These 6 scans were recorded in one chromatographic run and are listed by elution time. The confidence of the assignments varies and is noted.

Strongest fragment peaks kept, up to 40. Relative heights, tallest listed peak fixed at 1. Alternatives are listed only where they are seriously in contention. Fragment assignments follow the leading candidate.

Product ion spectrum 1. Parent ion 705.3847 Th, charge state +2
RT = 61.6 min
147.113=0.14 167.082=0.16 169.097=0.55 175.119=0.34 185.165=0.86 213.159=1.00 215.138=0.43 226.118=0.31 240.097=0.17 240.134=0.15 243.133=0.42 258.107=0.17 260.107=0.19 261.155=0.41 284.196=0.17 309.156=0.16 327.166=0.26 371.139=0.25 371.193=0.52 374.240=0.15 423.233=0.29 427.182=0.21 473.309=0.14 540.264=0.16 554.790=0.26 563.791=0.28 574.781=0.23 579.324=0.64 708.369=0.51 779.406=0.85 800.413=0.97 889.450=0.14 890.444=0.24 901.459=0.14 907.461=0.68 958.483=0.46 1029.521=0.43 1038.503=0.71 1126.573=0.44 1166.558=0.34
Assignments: y1 = 147.11; y2 = 261.16; y3 = 374.24; y4 = 473.31; y7 = 800.41; y8 = 901.46; y9 = 958.48; y10 = 1029.52; y11 = 1126.57; y11^2+ = 563.79; b2 = 213.16; b3 = 284.20; y11-H2O^2+ = 554.79; a2 = 185.17; int(PAG) = 226.12; int(APA) = 240.13; int(PAGT) = 327.17; int(PDDV) = 427.18; int(PDDVI) = 540.26
Best hit: LVAPAGTPDDVINK (confidence 0.99)
Intensity explained: 46%
Cleavages seen: 10 of 13
Observed mass: 1408.755 Da

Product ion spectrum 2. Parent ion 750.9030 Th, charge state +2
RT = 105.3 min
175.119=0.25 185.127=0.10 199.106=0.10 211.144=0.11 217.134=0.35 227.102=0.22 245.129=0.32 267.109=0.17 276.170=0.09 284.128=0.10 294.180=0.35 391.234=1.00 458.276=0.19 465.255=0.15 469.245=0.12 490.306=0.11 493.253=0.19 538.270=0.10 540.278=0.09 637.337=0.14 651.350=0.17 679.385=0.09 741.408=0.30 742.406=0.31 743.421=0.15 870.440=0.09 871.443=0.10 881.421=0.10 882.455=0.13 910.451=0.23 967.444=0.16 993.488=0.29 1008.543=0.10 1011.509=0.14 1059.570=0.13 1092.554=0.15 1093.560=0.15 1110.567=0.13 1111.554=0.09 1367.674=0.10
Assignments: y2 = 294.18; y3 = 391.23; y4 = 490.31; y9 = 1008.54; b2 = 185.13; b6 = 493.25; b10 = 910.45; b11 = 1011.51; b12 = 1110.57; y2-H2O = 276.17; b11-H2O = 993.49; b12-H2O = 1092.55; b12-NH3 = 1093.56; a6 = 465.26; a10 = 882.46
Best hit: LAGGGHGFNVTVPFK (confidence 0.90)
Intensity explained: 45%
Cleavages seen: 6 of 14
Observed mass: 1499.791 Da

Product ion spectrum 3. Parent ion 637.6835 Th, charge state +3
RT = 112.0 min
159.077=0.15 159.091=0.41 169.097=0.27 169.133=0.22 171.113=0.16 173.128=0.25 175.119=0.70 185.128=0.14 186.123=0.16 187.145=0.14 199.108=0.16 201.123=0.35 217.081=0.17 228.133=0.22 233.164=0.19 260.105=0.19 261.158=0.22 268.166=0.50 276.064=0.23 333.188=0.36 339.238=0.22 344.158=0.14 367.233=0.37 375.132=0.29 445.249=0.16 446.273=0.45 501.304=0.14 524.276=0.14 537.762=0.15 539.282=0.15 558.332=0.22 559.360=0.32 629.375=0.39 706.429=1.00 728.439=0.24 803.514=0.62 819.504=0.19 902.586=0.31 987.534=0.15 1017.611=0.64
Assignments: y1 = 175.12; y3 = 333.19; y4 = 446.27; y5 = 559.36; y6 = 706.43; y7 = 819.50; b4-NH3 = 524.28; b9-H2O^2+ = 537.76
Best hit: QK[+57.0215]QVSFTDTIFIIGTR (confidence 0.30); [+57.0215]-QKQVSFTDTIFIIGTR (confidence 0.10)
The peaks do not settle the modification site.
Observed mass: 1910.029 Da

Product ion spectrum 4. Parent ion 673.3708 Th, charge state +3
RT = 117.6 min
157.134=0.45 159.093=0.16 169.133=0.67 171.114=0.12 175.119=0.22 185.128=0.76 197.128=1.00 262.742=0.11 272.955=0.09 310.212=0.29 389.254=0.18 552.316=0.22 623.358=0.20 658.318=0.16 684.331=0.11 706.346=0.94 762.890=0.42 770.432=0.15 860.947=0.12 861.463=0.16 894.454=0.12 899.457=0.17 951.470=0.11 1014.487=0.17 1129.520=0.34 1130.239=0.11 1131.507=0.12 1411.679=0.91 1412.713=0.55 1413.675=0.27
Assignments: y1 = 175.12; y3 = 389.25; y4 = 552.32; y5 = 623.36; y6 = 770.43; y7 = 899.46; y8 = 1014.49; y9 = 1129.52; y11 = 1411.68; y11^2+ = 706.35; y12^2+ = 762.89; y14^2+ = 860.95; b2 = 185.13; a2 = 157.13; int(PV-CO) = 169.13; int(PV) = 197.13; int(IPV) = 310.21
Best hit: ALIPVLPK[+57.0215]DDEFAYTIR (confidence 0.75)
Observed mass: 2017.091 Da

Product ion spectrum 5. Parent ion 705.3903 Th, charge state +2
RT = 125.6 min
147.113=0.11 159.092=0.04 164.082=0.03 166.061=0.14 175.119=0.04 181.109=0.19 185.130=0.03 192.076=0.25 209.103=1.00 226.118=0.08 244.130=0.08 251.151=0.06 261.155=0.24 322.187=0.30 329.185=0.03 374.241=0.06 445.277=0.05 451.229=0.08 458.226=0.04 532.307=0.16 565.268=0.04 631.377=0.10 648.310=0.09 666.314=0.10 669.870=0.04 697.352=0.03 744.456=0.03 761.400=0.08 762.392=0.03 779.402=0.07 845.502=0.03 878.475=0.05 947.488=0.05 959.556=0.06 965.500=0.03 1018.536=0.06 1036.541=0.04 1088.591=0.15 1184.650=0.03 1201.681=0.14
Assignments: y1 = 147.11; y2 = 261.16; y3 = 374.24; y4 = 445.28; y5 = 532.31; y6 = 631.38; y7 = 744.46; y8 = 845.50; y9 = 959.56; y10 = 1088.59; y11 = 1201.68; y12^2+ = 669.87; b2 = 209.10; b3 = 322.19; b4 = 451.23; b5 = 565.27; b6 = 666.31; b7 = 779.40; b8 = 878.48; b9 = 965.50; b10 = 1036.54; y2-NH3 = 244.13; y11-NH3 = 1184.65; b6-H2O = 648.31; b7-H2O = 761.40; b9-H2O = 947.49; b10-H2O = 1018.54; a2 = 181.11; int(AL) = 185.13; int(HL) = 251.15; int(LENT) = 458.23
Best hit: AHLENTIVSALNK (confidence 0.99)
Intensity explained: 84%
Cleavages seen: 12 of 12
Observed mass: 1408.766 Da

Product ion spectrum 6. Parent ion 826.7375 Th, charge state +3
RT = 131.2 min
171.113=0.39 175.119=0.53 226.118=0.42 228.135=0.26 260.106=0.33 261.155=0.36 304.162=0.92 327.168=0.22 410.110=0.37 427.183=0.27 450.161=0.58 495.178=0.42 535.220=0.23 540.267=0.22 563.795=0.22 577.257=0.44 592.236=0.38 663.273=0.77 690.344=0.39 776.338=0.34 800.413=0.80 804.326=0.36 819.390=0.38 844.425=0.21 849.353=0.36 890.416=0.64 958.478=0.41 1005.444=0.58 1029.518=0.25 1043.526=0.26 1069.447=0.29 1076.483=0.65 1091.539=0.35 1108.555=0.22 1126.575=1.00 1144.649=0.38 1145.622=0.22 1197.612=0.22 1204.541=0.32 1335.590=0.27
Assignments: y1 = 175.12; y2 = 304.16; y5 = 577.26; y6 = 690.34; y7 = 819.39; y8 = 890.42; y9 = 1005.44; y10 = 1076.48; y11 = 1204.54; y12 = 1335.59; b2 = 171.11; b8 = 844.43; b11 = 1043.53; int(AGV) = 228.14
Best hit: VAIC[+57.0215]TADLAAGVMQADAELSADER picked at isotope +1 (confidence 0.90)
Intensity explained: 38%
Cleavages seen: 13 of 23
Observed mass: 2477.191 Da (M+1 peak)

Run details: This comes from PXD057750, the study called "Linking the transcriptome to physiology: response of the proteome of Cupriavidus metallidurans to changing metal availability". The sample analysed here came from Cupriavidus metallidurans CH34. Recorded for this sample: medium: Tris-buffered mineral salt medium with sodium gluconate. The enzyme used for digestion was trypsin. MS/MS on Orbitrap Exploris 480, fragmentation by HCD.